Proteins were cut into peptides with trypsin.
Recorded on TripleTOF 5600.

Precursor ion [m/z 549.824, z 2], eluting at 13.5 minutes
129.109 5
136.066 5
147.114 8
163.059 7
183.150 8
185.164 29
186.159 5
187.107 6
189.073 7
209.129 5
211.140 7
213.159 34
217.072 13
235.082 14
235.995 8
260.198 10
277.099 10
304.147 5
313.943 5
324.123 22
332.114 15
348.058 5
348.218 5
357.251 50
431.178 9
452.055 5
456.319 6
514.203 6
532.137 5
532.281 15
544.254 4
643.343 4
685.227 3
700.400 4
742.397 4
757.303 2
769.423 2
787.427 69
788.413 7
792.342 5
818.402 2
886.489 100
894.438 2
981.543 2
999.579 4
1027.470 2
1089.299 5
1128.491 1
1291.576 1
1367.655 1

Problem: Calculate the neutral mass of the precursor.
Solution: Neutral mass = 2 × (m/z − 1.00728) = 1097.633 Da.

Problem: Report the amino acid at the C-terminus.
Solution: Lysine, i.e. K.

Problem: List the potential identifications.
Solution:
* VLVSEDVPIK	secure

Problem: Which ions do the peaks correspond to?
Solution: 147.114 = y1, 185.164 = a2, 187.107 = int(VS), 213.159 = b2, 260.198 = y2, 357.251 = y3, 431.178 = int(VSED), 456.319 = y4, 700.400 = y6, 742.397 = b7, 769.423 = y7-H2O, 787.427 = y7, 886.489 = y8, 981.543 = y9-H2O, 999.579 = y9

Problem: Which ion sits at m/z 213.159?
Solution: Assignment for m/z 213.159: b2, i.e. the first 2 residues (VL), charge 1+.

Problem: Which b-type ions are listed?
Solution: b2 and b7.